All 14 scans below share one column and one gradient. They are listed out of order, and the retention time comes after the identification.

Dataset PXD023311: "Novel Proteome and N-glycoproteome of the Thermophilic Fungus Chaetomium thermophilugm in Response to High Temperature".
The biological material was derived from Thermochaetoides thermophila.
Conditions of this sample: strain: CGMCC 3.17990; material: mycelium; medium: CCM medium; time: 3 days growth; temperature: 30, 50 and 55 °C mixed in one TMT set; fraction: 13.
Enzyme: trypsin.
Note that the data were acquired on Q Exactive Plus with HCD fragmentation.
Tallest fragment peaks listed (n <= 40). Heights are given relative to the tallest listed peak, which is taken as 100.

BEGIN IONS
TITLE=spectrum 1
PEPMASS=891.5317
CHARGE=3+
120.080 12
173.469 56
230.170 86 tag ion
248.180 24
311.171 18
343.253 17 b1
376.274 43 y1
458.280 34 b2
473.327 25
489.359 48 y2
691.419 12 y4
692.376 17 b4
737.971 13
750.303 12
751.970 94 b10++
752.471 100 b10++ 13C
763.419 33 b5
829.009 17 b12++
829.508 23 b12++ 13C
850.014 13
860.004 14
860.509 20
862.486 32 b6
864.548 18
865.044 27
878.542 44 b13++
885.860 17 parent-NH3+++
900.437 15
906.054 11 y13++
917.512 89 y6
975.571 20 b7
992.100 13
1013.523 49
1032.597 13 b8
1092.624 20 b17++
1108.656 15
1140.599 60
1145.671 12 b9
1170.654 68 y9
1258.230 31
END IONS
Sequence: (tmt)-LDAYAVLGLK(tmt)PGVPESDIK(tmt) 99%
Recorded at 31.0 min

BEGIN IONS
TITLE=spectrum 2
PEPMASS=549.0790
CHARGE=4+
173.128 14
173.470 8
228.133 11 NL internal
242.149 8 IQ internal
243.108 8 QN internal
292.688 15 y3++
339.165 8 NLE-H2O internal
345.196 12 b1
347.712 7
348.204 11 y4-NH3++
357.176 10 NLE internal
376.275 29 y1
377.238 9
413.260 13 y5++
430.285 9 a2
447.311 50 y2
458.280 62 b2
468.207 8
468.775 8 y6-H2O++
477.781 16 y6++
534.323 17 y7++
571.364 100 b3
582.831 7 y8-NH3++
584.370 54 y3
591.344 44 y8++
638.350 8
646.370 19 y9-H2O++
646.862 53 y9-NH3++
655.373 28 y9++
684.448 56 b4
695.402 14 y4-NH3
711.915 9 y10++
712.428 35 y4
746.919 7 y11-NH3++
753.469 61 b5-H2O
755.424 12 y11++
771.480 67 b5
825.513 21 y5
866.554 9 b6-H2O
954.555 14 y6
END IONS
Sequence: (tmt)-DIILSIQNLEIQHAK(tmt) 99%
Recorded at 30.4 min

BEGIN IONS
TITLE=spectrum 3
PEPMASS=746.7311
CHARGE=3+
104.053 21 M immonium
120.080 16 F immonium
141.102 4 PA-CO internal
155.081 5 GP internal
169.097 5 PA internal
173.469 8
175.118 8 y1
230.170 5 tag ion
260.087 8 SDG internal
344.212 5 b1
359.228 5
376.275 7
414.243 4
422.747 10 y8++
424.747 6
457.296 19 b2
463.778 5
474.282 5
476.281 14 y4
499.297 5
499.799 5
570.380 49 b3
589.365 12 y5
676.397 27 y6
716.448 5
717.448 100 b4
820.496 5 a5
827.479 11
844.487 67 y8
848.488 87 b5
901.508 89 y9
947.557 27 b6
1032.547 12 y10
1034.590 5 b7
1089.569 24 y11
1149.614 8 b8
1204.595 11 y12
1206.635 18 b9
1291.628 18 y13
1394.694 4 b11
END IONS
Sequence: (tmt)-NLIFMVSDGMGPASLSLTR 99%
Recorded at 34.5 min

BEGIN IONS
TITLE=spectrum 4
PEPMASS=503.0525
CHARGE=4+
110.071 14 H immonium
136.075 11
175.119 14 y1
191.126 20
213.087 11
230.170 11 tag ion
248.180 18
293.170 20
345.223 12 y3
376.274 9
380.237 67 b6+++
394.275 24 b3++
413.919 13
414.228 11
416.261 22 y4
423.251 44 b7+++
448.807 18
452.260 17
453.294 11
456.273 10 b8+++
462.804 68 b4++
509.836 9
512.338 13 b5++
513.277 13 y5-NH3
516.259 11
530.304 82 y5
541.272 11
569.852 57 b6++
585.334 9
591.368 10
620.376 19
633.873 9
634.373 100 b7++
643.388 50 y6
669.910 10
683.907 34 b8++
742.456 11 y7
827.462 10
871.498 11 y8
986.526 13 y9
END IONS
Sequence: (tmt)-K(tmt)TVHVDEVINAGLR 99%
Recorded at 18.0 min

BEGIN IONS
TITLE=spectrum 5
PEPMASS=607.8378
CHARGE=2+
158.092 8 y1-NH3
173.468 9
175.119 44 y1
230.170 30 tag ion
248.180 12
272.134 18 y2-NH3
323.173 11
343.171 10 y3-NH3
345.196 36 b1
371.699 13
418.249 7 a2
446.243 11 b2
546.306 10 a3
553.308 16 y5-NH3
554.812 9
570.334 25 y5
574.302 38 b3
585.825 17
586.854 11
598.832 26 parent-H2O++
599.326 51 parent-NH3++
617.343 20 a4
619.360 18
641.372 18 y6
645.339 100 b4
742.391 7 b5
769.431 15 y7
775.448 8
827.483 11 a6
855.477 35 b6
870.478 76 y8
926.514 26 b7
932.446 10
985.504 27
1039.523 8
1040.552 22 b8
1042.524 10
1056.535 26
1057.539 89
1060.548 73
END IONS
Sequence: (tmt)-DTQAPLANR 99%
Recorded at 9.8 min

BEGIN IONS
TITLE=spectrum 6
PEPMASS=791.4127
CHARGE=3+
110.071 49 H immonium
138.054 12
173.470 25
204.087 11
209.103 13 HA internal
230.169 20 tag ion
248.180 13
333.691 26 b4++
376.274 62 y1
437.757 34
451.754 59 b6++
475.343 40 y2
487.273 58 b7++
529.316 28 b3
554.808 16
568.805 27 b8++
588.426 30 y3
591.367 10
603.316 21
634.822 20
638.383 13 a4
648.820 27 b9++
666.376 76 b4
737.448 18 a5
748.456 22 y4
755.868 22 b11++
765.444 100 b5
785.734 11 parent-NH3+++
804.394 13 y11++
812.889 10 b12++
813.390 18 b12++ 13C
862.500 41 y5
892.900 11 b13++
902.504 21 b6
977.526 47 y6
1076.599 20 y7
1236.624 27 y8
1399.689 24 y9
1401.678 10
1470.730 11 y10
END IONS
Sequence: (tmt)-GIEHVHAYC(cam)VDNC(cam)LVK(tmt) 99%
Recorded at 17.1 min

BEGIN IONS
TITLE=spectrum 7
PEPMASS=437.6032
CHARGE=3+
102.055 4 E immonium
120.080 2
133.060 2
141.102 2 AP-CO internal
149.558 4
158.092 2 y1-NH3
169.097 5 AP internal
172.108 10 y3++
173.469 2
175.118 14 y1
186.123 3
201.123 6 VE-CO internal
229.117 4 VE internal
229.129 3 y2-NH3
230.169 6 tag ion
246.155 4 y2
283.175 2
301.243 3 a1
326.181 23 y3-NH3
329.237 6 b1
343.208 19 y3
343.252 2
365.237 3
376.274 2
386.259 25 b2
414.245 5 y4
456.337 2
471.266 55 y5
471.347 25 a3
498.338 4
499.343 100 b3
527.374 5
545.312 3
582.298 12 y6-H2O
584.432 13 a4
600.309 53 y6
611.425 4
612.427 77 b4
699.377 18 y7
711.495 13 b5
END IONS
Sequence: (tmt)-VGLIVEGAPAR 99%
Recorded at 21.4 min

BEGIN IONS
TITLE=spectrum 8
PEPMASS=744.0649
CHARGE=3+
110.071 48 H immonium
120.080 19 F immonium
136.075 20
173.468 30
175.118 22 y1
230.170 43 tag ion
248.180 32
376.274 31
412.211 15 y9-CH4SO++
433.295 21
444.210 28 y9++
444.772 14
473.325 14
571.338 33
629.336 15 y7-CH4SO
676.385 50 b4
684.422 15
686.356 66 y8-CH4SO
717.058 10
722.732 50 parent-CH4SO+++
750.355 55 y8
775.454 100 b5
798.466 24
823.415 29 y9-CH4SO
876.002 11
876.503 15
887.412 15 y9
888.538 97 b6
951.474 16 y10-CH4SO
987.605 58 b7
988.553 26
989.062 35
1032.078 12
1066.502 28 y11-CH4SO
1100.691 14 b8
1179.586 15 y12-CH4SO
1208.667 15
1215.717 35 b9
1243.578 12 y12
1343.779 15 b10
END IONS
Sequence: (tmt)-FEGLVLVIDQHGGSGGM(ox)LR 99%
Another precursor seems to contribute: (tmt)-AAAQINLSPQQGK(tmt)PLTFSFIEVR, charge 4, m/z 744.18; its peaks: b4 571.338, b5 684.422, b6 798.466, y10 1208.667
Recorded at 30.7 min

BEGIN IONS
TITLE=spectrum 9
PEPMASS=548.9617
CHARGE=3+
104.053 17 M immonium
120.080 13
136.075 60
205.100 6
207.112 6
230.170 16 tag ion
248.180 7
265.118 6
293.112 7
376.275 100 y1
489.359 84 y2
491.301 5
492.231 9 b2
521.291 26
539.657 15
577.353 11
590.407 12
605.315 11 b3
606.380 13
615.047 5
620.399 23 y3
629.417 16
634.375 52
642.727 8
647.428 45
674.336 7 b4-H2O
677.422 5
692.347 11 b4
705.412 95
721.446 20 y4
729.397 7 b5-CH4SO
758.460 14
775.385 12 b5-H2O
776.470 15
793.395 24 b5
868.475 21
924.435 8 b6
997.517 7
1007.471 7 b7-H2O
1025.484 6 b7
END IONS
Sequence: (tmt)-M(ox)DLSTMTMLK(tmt) 99%
Another precursor seems to contribute: (tmt)-SFGIAYEGTLK(tmt), charge 3, m/z 548.65; its peaks: b3 521.291, y3 590.407, b4 634.375, y4 647.428, b5 705.412, y5 776.470, b6 868.475, b7 997.517
Recorded at 25.6 min

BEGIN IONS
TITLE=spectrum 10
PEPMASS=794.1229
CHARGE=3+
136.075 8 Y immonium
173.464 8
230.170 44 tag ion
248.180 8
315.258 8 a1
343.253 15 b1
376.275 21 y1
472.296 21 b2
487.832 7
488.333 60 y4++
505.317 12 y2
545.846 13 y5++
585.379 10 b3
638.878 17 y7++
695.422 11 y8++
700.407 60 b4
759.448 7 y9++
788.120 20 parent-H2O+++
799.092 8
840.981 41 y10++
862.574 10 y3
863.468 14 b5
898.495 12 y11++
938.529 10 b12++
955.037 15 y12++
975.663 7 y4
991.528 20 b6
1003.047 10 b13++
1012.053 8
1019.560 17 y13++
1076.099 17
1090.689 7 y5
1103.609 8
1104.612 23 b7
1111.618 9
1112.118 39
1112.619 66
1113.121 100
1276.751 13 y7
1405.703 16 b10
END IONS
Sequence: (tmt)-LELDYQLGEDIK(tmt)EK(tmt) 99%
Recorded at 28.2 min

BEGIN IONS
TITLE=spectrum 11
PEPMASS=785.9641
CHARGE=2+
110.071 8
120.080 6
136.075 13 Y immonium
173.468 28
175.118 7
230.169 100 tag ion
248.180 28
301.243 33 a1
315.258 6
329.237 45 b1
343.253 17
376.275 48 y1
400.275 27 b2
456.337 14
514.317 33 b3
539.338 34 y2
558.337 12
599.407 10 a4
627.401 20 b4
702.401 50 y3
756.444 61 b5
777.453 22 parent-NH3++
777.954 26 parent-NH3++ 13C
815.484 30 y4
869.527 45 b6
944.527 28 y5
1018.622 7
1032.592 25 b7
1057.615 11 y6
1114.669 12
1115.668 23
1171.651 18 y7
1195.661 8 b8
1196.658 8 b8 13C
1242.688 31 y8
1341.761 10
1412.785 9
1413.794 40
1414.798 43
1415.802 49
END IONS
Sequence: (tmt)-VANLEIYYK(tmt) 99%
Recorded at 26.6 min

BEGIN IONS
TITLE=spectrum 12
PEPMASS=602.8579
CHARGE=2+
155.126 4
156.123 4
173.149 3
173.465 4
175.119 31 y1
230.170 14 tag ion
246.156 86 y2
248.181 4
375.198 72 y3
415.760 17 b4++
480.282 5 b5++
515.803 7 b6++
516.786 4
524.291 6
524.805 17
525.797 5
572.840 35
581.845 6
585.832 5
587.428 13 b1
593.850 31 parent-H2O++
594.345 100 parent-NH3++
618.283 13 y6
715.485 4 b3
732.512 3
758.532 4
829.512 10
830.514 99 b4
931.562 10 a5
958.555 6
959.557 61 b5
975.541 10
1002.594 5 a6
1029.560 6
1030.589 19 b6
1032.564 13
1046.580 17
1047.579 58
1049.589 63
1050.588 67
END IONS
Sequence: (tmt)-K(tmt)GADEAR 98%
Recorded at 6.2 min

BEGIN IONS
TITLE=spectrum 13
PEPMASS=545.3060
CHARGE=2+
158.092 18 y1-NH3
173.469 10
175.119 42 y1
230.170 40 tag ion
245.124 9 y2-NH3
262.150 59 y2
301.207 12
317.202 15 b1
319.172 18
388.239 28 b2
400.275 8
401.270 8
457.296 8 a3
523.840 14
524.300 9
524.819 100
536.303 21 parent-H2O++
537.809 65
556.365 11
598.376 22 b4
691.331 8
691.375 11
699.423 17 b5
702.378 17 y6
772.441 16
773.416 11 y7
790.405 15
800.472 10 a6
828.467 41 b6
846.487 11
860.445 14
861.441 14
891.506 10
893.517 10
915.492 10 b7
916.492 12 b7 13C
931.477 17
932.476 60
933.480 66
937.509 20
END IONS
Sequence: (tmt)-SAPITESR 99%
Recorded at 9.0 min

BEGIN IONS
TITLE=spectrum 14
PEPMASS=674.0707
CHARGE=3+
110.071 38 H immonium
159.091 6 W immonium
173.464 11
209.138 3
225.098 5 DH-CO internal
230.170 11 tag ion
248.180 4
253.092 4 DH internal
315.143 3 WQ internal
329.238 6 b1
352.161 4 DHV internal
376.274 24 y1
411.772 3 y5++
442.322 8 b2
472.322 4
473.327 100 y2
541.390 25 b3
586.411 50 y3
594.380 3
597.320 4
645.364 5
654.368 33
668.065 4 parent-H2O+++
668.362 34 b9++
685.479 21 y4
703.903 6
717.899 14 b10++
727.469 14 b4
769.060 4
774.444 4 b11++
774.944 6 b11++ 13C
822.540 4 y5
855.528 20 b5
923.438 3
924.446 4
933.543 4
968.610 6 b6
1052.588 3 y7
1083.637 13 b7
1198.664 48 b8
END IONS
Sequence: (tmt)-VLVWQIDDHVLPK(tmt) 99%
Recorded at 30.0 min